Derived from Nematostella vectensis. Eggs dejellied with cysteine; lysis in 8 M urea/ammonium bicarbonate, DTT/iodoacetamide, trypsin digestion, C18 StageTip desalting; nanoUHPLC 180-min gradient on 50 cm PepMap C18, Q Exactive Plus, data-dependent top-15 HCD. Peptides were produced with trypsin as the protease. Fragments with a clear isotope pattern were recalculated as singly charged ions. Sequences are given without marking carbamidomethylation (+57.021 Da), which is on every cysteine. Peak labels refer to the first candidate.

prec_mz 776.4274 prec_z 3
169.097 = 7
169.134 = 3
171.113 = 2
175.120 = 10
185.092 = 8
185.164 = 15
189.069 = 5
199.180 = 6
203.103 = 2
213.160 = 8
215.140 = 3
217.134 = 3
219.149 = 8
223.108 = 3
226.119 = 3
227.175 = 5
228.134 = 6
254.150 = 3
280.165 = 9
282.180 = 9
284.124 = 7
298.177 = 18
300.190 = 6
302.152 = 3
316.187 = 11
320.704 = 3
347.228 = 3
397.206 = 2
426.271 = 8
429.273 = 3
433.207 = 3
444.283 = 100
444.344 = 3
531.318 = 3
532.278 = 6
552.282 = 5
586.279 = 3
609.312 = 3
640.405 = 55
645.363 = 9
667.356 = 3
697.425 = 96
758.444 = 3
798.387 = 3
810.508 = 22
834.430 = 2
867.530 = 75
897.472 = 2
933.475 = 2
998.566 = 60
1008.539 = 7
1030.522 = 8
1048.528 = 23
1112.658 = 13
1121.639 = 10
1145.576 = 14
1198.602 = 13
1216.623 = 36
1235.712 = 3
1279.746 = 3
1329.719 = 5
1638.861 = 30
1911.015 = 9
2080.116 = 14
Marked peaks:
  347.228 y3 +SIK
  444.283 y4 +P
  640.405 y6 +PV
  320.704 y6 2+
  697.425 y7 +G
  810.508 y8 +I
  867.530 y9 +G
  998.566 y10 +M
  1279.746 y13 +PAI
  213.160 b2 +LV
  300.190 b3 +S
  834.430 b8
  1048.528 b10 +VD
  1145.576 b11 +P
  1216.623 b12 +A
  1329.719 b13 +I
  426.271 y4-H2O
  282.180 b3-H2O
  532.278 b5-H2O
  645.363 b6-H2O
  1030.522 b10-H2O
  1198.602 b12-H2O
  185.164 a2
  169.097 internal PA
  171.113 internal GI
  185.092 internal PS
  189.069 internal MG
  228.134 internal IN
  254.150 internal GPV
  280.165 internal PSI-H2O
  284.124 internal DPA
  298.177 internal PSI
  302.152 internal IMG
  397.206 internal DPAI
Top hit: LVSYSINGVDPAIMGIGPVPSIK (99%)
Modified residues: none
Chemical formula: C106H175N25O31S
Precursor mass error: -0.1 ppm
Explained intensity: 78%
Backbone bonds with an ion: 13 of 22
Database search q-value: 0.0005
From protein: Uncharacterized protein (NEMVEDRAFT_v1g188937, A7SEN0)
Taxon: Nematostella vectensis
Observed mass: 2326.260 Da
Stretches of unproven order: L1-V2, Y4-G8, V9-D10, P18-V19, S21-K23